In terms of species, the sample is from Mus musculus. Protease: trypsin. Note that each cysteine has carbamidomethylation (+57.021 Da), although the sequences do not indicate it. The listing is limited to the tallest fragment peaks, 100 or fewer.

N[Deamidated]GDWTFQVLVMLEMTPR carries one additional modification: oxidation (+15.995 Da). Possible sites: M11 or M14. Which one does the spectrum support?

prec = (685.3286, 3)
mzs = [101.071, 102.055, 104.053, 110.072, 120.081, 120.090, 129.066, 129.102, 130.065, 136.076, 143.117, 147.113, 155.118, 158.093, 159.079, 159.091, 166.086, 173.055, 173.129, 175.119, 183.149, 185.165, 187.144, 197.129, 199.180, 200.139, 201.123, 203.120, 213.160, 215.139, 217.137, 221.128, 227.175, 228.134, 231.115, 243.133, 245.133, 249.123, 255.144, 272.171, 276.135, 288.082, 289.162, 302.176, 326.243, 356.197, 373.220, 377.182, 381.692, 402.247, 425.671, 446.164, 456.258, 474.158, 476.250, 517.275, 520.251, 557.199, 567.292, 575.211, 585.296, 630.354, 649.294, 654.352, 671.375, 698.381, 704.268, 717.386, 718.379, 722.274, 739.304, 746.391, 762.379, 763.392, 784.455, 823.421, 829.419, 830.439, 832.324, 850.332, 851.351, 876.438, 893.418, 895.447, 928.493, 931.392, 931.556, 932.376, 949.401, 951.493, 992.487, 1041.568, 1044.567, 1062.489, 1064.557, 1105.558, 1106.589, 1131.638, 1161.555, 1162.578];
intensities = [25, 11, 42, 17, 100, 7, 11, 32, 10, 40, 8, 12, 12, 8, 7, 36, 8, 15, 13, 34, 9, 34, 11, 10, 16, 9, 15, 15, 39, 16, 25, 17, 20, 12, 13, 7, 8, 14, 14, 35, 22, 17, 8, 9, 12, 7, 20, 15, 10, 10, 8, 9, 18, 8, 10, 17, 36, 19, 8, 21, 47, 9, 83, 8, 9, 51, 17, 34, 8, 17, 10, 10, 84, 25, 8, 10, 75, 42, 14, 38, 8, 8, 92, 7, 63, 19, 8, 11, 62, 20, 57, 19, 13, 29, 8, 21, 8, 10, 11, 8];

The modification is assigned to M14: N[Deamidated]GDWTFQVLVMLEM[Oxidation]TPR. Agreement with y_4+ at 520.251, y_5+ at 649.294 and y_6+ at 762.379 is found for M14 but not for M11.

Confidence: 0.99
Peak assignments:
  120.081 imm F
  893.418 y_7+
  762.379 y_6+
  649.294 y_5+
  829.419 y_7-CH4SO+
  928.493 y_8-CH4SO+
  949.401 b_8+
  992.487 y_8+
  698.381 y_6-CH4SO+
  585.296 y_5-CH4SO+
  104.053 imm M
  213.160 internal-VL
  850.332 b_7+
  520.251 y_4+
  159.091 imm W
  272.171 y_2+
  175.119 y_1+
  185.165 internal-VL-CO
  1062.489 b_9+
  217.137 internal-ML-CO
  101.071 imm Q
  276.135 internal-FQ
  1105.558 y_9+
  575.211 b_5+
  373.220 y_3+
  931.392 b_8-H2O+
  557.199 b_5-H2O+
  1041.568 y_9-CH4SO+
  456.258 y_4-CH4SO+
  288.082 b_3+
  722.274 b_6+
  704.268 b_6-H2O+
  221.128 internal-TF-CO
  215.139 internal-LE-CO
  203.120 internal-VM-CO
  377.182 internal-TFQ
  173.055 b_2+
  255.144 y_2-NH3+
  832.324 b_7-H2O+
  249.123 internal-TF
  231.115 internal-VM
  228.134 internal-QV
  102.055 imm E
  1161.555 b_10+
  932.376 b_8-NH3+
  381.692 y_6++
  476.250 internal-TFQV
  446.164 a_4+
  200.139 internal-QV-CO
  245.133 internal-ML
  474.158 b_4+
  158.093 y_1-NH3+
  356.197 y_3-NH3+
  243.133 internal-LE